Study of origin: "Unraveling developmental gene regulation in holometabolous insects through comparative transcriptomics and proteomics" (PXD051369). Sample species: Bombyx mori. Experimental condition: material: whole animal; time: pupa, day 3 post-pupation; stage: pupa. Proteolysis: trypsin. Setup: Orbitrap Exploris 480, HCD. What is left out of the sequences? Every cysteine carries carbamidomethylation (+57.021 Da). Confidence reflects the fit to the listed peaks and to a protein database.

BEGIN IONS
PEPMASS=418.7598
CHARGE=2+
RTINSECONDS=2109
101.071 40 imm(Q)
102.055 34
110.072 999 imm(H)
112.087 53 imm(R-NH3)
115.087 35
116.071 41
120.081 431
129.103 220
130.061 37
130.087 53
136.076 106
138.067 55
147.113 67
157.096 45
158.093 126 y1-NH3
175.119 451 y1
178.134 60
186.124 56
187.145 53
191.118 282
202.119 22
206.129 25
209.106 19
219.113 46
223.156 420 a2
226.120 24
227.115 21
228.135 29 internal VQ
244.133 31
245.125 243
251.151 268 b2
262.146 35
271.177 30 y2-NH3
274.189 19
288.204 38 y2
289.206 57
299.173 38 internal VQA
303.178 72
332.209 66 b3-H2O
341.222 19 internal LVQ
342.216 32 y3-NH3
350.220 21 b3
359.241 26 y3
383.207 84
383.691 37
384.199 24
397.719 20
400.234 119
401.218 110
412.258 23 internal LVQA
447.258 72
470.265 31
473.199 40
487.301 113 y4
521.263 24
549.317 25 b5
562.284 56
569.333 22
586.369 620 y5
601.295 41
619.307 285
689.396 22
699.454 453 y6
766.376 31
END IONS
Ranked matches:
- HLVQALR (prob. 0.99)
Backbone bonds with an ion: 6 of 6; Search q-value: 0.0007; Protein: PCI domain-containing protein (101746211, A0A8R2AR52); Location: 268-274